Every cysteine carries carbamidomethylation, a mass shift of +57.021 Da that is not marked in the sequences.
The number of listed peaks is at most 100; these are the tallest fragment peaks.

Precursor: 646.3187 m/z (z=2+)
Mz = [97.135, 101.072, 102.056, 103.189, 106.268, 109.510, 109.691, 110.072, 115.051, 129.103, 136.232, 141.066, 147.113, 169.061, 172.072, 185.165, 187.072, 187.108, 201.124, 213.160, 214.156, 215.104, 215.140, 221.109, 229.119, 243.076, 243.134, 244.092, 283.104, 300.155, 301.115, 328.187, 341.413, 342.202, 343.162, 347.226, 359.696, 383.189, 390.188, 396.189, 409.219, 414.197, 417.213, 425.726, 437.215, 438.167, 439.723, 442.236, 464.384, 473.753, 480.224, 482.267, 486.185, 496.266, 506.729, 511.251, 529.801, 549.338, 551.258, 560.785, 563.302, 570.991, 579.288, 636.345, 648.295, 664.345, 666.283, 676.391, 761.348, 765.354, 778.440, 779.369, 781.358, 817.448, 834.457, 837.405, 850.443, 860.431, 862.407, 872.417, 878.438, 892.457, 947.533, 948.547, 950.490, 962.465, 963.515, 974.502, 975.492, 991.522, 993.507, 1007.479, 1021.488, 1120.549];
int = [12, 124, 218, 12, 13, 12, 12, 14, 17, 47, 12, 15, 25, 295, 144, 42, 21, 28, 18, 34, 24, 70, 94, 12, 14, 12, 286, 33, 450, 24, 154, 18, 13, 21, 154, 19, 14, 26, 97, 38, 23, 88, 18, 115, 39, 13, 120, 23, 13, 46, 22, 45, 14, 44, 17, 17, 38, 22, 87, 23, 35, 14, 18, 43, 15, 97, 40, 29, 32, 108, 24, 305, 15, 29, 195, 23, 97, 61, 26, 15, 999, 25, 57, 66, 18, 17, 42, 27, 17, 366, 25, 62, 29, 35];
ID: EVNAPEYENVK
Confidence in the match: more likely than not
Precursor neutral mass: 1290.623 Da
Peaks accounted for: [(102.056, "a1"), (129.103, "y1-H2O"), (147.113, "y1"), (201.124, "a2"), (229.119, "b2"), (343.162, "b3"), (396.189, "b4-H2O"), (414.197, "b4"), (439.723, "y7 2+"), (511.251, "b5"), (781.358, "y6"), (860.431, "y7-H2O"), (878.438, "y7")]

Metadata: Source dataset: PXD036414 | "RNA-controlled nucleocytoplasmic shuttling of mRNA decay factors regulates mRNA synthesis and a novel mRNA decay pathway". Source organism: Saccharomyces cerevisiae. Sample details: treatment: anti-FLAG pull-down (bait Xrn1-FLAG); extract: SDS-PAGE in-gel tryptic digest. The protease here was trypsin. MS instrument: Q Exactive | fragmentation: HCD.